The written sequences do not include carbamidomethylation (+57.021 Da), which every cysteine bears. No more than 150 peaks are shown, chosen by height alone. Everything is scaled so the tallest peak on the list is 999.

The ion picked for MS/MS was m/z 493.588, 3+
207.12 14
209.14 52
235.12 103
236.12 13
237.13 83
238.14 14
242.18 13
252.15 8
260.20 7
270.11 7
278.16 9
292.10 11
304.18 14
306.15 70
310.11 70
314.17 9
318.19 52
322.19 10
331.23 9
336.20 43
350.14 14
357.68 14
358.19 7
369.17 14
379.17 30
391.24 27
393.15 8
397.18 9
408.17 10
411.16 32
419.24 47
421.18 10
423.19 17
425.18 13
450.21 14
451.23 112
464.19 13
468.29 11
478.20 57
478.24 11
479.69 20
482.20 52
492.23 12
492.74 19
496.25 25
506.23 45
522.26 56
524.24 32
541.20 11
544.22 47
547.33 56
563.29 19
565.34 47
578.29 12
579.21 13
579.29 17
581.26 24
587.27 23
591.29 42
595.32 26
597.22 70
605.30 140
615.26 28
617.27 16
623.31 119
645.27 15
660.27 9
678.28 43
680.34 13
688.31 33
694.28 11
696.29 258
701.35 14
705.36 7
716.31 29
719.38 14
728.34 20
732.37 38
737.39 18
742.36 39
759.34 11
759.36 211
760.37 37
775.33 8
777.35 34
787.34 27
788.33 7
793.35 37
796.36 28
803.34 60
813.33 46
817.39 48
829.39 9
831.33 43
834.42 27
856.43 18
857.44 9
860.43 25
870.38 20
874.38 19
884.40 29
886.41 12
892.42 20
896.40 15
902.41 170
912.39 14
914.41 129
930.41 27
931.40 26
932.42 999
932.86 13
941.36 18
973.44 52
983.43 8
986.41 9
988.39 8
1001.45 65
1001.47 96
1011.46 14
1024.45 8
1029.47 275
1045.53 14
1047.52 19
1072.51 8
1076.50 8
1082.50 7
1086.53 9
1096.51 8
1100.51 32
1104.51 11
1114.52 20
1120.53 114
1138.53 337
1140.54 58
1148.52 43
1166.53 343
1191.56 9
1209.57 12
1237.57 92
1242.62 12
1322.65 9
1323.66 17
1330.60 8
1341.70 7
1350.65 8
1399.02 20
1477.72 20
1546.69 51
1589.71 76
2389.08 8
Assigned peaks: no ion series assigned
Likeliest peptide: no confident match
Observed mass: 1477.742 Da

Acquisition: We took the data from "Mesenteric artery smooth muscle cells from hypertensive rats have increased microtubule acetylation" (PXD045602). The sample derives from Rattus norvegicus. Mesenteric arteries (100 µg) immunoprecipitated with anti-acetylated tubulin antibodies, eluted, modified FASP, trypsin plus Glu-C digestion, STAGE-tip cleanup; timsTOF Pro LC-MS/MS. Sample details: material: mesenteric artery; extract: anti-acetylated tubulin immunoprecipitation, trypsin and Glu-C digest. Enzyme: trypsin. Instrument | timsTOF Pro. Fragment m/z values are singly charged equivalents where a charge could be assigned, and as recorded otherwise.